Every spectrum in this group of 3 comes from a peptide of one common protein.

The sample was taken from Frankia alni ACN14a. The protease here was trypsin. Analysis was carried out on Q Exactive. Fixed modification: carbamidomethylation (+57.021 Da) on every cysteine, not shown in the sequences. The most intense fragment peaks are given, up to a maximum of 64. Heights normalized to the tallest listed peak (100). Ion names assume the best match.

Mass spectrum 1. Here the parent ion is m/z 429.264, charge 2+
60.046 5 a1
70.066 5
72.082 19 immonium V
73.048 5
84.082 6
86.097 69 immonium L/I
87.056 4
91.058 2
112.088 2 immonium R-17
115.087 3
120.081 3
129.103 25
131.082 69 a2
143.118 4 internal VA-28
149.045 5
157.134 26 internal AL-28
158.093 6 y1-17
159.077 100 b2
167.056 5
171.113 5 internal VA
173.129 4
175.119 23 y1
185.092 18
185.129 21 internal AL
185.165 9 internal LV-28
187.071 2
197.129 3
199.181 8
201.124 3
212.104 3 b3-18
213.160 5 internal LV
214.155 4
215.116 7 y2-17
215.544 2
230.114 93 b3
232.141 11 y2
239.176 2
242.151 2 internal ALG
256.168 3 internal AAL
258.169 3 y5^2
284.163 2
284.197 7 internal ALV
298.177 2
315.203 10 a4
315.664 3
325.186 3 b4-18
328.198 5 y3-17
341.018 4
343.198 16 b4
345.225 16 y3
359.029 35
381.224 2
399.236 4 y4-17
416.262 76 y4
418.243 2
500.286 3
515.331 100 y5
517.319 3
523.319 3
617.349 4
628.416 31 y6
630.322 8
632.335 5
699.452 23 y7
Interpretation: SAALVALGR (prob. 99%)

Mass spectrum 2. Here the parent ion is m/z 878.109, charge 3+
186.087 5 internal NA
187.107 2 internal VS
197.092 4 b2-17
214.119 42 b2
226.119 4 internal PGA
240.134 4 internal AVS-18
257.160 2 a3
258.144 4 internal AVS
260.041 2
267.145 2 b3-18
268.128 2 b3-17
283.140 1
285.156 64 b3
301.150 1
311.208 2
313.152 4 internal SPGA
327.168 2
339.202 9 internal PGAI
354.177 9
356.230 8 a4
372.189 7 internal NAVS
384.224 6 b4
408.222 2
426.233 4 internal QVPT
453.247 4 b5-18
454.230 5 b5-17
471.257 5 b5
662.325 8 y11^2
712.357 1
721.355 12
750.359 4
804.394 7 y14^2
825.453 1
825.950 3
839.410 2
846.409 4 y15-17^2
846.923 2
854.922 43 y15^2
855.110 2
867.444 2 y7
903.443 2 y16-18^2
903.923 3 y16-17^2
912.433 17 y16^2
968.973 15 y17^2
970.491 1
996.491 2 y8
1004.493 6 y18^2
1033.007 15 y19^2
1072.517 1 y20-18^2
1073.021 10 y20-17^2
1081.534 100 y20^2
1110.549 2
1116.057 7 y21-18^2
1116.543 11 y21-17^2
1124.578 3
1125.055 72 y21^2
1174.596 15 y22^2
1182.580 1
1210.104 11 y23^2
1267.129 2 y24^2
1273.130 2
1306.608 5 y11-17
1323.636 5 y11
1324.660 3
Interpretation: VNAVSPGAIDTGQVPTEEAQAHRER (prob. 99%)

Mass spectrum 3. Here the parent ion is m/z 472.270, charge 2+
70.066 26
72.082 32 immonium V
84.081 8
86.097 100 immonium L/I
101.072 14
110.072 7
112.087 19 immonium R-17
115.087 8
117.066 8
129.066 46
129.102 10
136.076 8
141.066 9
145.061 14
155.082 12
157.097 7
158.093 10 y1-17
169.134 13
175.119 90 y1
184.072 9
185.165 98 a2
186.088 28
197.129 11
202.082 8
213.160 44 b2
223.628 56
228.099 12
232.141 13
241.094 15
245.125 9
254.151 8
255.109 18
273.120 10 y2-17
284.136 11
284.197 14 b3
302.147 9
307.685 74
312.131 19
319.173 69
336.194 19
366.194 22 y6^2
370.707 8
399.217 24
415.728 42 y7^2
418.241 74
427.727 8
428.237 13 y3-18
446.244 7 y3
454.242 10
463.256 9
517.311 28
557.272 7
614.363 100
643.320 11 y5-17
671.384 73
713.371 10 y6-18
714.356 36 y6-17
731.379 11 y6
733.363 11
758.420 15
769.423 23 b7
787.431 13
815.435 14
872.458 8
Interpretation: IVAVDRDR (prob. 99%)
Likely co-fragmented peptide: AGGSGPVVSGR/2 at m/z 472.25, with b2 129.07, b3 186.09, y2 232.14, y3 319.17, y4 418.24, y5 517.31, y6 614.36, y7 671.38, y8 758.42, y9 815.44, y10 872.46

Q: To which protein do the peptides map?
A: Short-chain dehydrogenase/reductase (FRAAL6318, Q0RC86).

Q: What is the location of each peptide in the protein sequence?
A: IVAVDRDR (23-30), VNAVSPGAIDTGQVPTEEAQAHRER (162-186), SAALVALGR (187-195).

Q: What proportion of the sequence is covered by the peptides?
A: Sequence coverage: 42/249 residues, 17%.